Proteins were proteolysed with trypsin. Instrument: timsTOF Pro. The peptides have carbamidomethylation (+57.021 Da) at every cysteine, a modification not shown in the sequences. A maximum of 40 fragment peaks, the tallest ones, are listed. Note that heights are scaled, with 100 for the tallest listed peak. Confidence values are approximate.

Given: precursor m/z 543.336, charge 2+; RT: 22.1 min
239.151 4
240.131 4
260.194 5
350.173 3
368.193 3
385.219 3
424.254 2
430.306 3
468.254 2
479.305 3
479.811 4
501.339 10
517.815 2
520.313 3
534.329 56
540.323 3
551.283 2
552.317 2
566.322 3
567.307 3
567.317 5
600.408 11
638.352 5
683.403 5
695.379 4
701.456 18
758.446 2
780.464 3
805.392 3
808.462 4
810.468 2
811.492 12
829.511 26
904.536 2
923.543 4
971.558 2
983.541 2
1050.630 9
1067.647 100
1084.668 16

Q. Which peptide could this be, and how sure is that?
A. QKQTVAGLLK, probability 99%

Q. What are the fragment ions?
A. 239.151: b2-H2O; 240.131: b2-NH3; 260.194: y2; 368.193: b3-NH3; 385.219: b3; 430.306: y4; 468.254: b4-H2O; 479.305: y9 2+; 501.339: y5; 534.329: precursor-H2O 2+; 567.317: b5-H2O; 600.408: y6; 638.352: b6-H2O; 695.379: b7-H2O; 701.456: y7; 808.462: b8-H2O; 811.492: y8-H2O; 829.511: y8

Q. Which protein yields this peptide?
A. Multicopper oxidase PcoA (CCNA_01015, A0A0H3C598), residues 199 to 208.